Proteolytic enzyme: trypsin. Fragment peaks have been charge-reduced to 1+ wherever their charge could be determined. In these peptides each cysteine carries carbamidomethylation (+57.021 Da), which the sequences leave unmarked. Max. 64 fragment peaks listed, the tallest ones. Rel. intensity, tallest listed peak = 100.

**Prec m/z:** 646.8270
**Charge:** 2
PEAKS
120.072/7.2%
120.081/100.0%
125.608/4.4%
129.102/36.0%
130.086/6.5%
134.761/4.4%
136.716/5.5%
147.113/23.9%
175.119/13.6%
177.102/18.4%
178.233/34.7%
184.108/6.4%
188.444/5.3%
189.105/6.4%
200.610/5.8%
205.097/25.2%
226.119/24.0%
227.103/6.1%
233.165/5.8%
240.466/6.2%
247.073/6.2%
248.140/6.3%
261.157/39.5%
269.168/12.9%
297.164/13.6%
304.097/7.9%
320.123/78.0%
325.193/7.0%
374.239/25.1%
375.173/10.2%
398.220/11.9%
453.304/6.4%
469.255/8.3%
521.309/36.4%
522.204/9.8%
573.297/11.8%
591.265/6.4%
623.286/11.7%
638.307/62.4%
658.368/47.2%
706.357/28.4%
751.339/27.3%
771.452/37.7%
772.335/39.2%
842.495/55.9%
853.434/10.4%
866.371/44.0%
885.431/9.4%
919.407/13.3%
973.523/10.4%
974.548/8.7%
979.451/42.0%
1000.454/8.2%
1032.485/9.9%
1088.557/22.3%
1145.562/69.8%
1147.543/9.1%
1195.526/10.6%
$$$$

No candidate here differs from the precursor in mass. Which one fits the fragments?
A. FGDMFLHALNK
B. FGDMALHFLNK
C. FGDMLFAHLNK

(B)

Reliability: 99%
Explained peaks: 147.113 (y1) | 261.157 (y2) | 374.239 (y3) | 521.309 (y4) | 658.368 (y5) | 771.452 (y6) | 842.495 (y7) | 973.523 (y8) | 1088.557 (y9) | 1145.562 (y10) | 573.297 (y10++) | 205.097 (b2) | 320.123 (b3) | 522.204 (b5) | 772.335 (b7) | 919.407 (b8) | 1032.485 (b9) | 129.102 (y1-H2O) | 130.086 (y1-NH3) | 177.102 (a2) | 638.307 (prec-NH3++) | 247.073 (int DM) | 304.097 (int GDM) | 398.220 (int LHF) | 469.255 (int ALHF) | 120.081 (immonium F)